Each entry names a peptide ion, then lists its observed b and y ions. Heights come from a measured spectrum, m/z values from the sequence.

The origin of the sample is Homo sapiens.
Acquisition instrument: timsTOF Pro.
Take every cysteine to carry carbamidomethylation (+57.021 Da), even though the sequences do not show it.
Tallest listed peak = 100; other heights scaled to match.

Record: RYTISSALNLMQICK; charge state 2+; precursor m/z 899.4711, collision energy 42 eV
307.14 100 y2
420.23 49 y3
534.30 14 b4
548.29 13 y4
679.33 84 y5
708.37 32 b6
779.40 58 b7
892.49 13 b8
906.45 28 y7
1006.53 29 b9
1019.54 46 y8
1119.62 14 b10
1250.66 32 b11
1378.71 13 b12

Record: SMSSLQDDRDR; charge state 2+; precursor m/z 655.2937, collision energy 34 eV
219.08 44 b2
290.15 50 y2
306.11 55 b3
393.14 39 b4
446.25 43 y3
506.23 38 b5
561.27 50 y4
634.29 33 b6
676.30 100 y5
749.31 11 b7
804.36 23 y6
864.34 9 b8
917.44 9 y7
1091.51 20 y9
1135.47 18 b10

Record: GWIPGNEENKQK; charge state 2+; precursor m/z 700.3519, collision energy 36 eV
244.11 78 b2
275.17 78 y2
403.27 100 y3
517.31 15 y4
625.31 28 b6
646.35 26 y5
775.39 85 y6
883.39 21 b8
889.44 73 y7
946.46 90 y8
1043.51 83 y9
1253.59 49 b11

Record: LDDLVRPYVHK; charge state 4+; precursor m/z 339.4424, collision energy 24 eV
284.17 100 y2
322.18 71 y5^2+
449.77 76 y7^2+
546.30 73 y4
563.82 86 y9^2+
643.36 40 y5
809.45 26 b7
898.53 51 y7

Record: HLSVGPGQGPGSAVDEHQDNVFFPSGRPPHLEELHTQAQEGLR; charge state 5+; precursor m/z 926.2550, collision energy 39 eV
251.15 51 b2
338.18 28 b3
345.22 60 y3
437.25 53 b4
494.27 72 b5
520.27 56 y9^2+
576.81 40 y10^2+
602.33 39 y5
641.33 40 y11^2+
648.35 36 b7
673.36 100 y6
705.85 67 y12^2+
744.86 74 b16^2+
776.40 50 b8
801.42 40 y7
830.92 68 y14^2+
902.47 41 y8
927.98 70 y16^2+
934.93 34 b19^2+
991.95 52 b20^2+
1034.54 53 y18^2+
1074.53 70 b12
1115.02 56 b22^2+
1126.58 11 y20^2+
1200.11 62 y21^2+
1273.65 15 y22^2+
1281.65 50 y11
1359.67 23 b15
1488.71 11 b16
1570.28 14 y27^2+

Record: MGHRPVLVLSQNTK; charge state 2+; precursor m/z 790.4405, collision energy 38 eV
248.16 41 y2
326.13 30 b3
362.20 62 y3
482.23 89 b4
490.26 31 y4
577.29 68 y5
678.35 65 b6
690.38 78 y6
789.45 42 y7
791.43 100 b7
890.50 58 b8
902.53 35 y8
1001.60 9 y9
1003.59 75 b9
1090.62 25 b10
1098.65 44 y10
1218.68 20 b11
1254.75 22 y11
1332.72 45 b12

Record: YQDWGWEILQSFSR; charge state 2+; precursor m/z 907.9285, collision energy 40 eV
292.13 41 b2
407.16 47 b3
409.22 38 y3
496.25 100 y4
624.31 53 y5
650.26 43 b5
737.39 72 y6
836.34 17 b6
850.48 17 y7
965.38 67 b7
979.52 86 y8
1165.60 67 y9
1222.62 41 y10
1523.73 19 y12